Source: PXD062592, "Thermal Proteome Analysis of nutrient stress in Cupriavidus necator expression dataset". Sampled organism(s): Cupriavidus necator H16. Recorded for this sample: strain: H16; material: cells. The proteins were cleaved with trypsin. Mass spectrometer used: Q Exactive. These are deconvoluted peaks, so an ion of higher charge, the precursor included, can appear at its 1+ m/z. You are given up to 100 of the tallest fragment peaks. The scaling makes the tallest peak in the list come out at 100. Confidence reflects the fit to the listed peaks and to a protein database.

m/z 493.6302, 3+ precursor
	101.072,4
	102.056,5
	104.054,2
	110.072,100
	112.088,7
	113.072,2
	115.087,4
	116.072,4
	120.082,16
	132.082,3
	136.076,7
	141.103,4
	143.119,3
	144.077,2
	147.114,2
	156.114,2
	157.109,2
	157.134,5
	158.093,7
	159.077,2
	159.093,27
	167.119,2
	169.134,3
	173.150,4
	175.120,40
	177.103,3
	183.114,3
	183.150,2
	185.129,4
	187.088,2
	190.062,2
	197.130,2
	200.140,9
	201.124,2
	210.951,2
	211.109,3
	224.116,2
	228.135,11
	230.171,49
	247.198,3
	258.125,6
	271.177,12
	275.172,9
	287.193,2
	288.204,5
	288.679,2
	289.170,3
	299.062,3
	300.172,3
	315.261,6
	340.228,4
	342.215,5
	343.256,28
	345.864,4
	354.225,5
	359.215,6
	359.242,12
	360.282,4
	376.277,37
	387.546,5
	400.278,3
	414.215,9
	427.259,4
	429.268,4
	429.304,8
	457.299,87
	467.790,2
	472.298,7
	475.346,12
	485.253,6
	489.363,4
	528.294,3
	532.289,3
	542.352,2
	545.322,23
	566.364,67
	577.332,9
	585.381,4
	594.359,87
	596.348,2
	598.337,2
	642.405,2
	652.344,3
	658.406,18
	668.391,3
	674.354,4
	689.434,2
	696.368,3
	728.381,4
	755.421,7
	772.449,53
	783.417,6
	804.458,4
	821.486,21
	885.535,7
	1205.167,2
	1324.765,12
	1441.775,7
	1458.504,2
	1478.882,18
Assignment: [TMT6plex]-LNHINLWAIR, probability 99%
Modified residues: a TMT 6/10/11-plex tag on the N-terminus | Molecular formula: C66[13C]4H112N19[15N]O15 | Precursor error: -2.2 ppm | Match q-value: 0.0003 | Observed mass: 1477.869 Da | Cleavage: one end was not made by the enzyme | Stretches of unproven order: none
Marked peaks: 110.072: immonium H; 594.359: b3; 457.299: b2; 566.364: a3; 772.449: y6; 230.171: whole tag; 175.120: y1; 343.256: b1; 159.093: immonium W; 545.322: y4; 821.486: b5; 658.406: y5; 1478.882: prec; 271.177: y2-NH3; 359.242: y3; 228.135: int. IN; 577.332: b3-NH3; 200.140: int. IN-CO; 414.215: int. NLW; 429.304: a2; 885.535: y7; 755.421: y6-NH3; 112.088: immonium R-NH3; 158.093: y1-NH3; 315.261: a1; 485.253: int. NLWA; 258.125: int. WA; 157.134: int. AI-CO; 342.215: y3-NH3; 288.204: y2; 354.225: b4++; 185.129: int. AI; 804.458: b5-NH3; 528.294: y4-NH3; 289.170: b3-NH3++; 300.172: int. LW; 467.790: b6++; 157.109: y1-H2O; 596.348: b8++; 288.679: b3-H2O++; 689.434: b4-H2O